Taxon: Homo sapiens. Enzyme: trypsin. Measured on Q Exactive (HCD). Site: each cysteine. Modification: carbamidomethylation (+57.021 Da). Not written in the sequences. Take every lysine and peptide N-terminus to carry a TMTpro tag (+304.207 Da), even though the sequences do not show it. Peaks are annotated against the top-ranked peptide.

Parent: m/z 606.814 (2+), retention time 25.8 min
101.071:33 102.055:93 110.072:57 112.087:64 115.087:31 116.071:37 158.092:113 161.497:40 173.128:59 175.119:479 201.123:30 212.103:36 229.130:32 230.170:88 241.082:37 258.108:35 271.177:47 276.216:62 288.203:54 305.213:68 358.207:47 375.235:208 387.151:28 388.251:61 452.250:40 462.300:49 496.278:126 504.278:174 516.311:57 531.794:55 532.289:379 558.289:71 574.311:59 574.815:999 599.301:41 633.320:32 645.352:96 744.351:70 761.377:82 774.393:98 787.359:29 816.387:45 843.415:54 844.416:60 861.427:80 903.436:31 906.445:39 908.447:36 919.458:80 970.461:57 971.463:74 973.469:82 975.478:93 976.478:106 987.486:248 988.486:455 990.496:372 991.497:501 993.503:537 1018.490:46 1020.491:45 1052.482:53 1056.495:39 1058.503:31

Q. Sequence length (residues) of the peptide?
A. 7 residues in total.

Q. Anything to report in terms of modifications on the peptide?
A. Yes. Modification entry: oxidation on M1.

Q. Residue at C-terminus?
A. That is arginine (R).

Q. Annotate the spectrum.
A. 101.071 (Q immonium) | 102.055 (E immonium) | 112.087 (R-NH3 immonium) | 158.092 (y1-NH3) | 175.119 (y1) | 271.177 (y2-NH3) | 288.203 (y2) | 305.213 (intact tag) | 358.207 (y3-NH3) | 375.235 (y3) | 452.250 (b1) | 504.278 (y4) | 516.311 (b2-CH4SO) | 574.815 (prec-CH4SO 2+) | 633.320 (y5) | 645.352 (b3-CH4SO) | 744.351 (y6-NH3) | 761.377 (y6) | 774.393 (b4-CH4SO) | 861.427 (b5-CH4SO) | 1020.491 (b6-H2O)

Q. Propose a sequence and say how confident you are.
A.
1) M[Oxidation]QEESLR | very high

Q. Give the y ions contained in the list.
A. y1, y2, y3, y4, y5 and y6.

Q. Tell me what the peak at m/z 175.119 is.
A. The m/z 175.119 peak is y1, meaning the last residue (R), charge 1+.

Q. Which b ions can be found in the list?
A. b1.

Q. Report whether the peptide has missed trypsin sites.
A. No missed cleavages.